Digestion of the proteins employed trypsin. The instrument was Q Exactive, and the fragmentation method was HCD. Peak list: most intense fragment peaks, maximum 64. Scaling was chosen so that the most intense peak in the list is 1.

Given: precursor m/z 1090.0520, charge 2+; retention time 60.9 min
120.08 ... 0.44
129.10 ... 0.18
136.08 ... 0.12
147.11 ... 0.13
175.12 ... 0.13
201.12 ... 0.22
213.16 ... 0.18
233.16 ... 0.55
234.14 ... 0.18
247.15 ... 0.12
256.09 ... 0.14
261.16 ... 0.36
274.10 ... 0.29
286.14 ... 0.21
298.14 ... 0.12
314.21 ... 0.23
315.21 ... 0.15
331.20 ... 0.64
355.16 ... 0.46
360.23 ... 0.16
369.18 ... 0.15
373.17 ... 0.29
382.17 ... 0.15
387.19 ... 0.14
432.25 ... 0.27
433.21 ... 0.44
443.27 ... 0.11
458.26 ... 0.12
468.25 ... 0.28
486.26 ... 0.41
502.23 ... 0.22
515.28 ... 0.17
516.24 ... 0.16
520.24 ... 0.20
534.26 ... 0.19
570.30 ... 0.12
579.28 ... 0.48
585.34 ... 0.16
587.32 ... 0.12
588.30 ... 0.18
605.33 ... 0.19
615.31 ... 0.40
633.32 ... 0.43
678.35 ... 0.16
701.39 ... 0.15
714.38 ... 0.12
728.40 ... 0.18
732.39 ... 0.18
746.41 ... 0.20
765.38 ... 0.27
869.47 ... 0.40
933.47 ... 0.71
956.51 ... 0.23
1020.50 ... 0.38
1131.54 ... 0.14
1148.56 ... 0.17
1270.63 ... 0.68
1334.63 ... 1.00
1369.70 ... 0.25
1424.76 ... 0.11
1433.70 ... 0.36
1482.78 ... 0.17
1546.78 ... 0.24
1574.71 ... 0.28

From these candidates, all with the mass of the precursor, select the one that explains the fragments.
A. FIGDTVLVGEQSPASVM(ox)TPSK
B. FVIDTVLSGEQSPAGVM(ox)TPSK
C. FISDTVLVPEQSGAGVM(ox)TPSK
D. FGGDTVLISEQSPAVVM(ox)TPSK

The peptide is FIGDTVLVGEQSPASVM(ox)TPSK (A). Matched ions (b and y): 18 for A, 8 for B, 7 for C and 6 for D.

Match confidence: very high
Labelled peaks: 147.11 -> y1+, 234.14 -> y2+, 331.20 -> y3+, 432.25 -> y4+, 579.28 -> y5+, 678.35 -> y6+, 765.38 -> y7+, 933.47 -> y9+, 1020.50 -> y10+, 1148.56 -> y11+, 1334.63 -> y13+, 1433.70 -> y14+, 1546.78 -> y15+, 261.16 -> b2+, 433.21 -> b4+, 534.26 -> b5+, 633.32 -> b6+, 746.41 -> b7+, 129.10 -> y1-H2O+, 515.28 -> y5-CH4SO+, 869.47 -> y9-CH4SO+, 956.51 -> y10-CH4SO+, 1131.54 -> y11-NH3+, 1270.63 -> y13-CH4SO+, 1369.70 -> y14-CH4SO+, 1482.78 -> y15-CH4SO+, 516.24 -> b5-H2O+, 615.31 -> b6-H2O+, 728.40 -> b7-H2O+, 233.16 -> a2+, 605.33 -> a6+, 201.12 -> internal TV, 213.16 -> internal VL, 256.09 -> internal GDT-H2O, 274.10 -> internal GDT, 286.14 -> internal IGD, 314.21 -> internal TVL, 373.17 -> internal GDTV, 387.19 -> internal IGDT, 120.08 -> imm(F)